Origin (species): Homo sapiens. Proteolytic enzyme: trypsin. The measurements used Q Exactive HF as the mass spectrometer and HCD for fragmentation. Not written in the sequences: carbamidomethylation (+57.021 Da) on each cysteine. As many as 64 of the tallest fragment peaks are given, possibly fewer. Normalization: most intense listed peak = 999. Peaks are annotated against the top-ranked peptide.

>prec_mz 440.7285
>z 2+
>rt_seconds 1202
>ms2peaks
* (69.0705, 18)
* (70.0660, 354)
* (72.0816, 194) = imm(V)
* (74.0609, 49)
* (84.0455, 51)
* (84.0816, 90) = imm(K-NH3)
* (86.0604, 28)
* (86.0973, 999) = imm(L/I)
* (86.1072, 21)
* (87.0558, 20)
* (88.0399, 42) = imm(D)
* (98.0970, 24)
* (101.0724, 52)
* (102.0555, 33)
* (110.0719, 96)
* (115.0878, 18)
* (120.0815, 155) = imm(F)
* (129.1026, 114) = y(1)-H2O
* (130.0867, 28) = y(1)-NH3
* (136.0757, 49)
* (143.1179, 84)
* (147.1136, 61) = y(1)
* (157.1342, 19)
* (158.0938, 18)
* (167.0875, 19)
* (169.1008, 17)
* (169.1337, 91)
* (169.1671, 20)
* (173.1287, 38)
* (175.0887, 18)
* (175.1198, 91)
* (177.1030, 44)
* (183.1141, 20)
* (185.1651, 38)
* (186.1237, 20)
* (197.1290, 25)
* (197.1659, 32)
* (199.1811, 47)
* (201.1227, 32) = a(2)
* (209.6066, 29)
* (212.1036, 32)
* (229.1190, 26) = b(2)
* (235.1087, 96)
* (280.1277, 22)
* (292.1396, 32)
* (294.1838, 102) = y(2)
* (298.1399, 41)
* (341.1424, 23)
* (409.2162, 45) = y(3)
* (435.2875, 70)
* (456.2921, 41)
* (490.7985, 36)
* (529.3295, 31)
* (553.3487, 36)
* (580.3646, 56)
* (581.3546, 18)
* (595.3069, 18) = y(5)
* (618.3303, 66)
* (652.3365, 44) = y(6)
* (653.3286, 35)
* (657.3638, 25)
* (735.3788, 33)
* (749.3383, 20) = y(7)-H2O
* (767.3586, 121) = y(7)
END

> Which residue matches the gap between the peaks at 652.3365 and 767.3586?
Delta = 115.0221; match: aspartate (D) (residue mass 115.0269).

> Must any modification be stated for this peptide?
No.

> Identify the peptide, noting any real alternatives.
LDGSVDFK
Probability: 0.99
Other contenders: none found

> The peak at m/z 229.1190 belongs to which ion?
That peak, m/z 229.1190, is b(2): the first 2 residues (LD), charge 1+.

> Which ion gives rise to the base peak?
m/z 86.0973: imm(L/I), the immonium ion of leucine or isoleucine.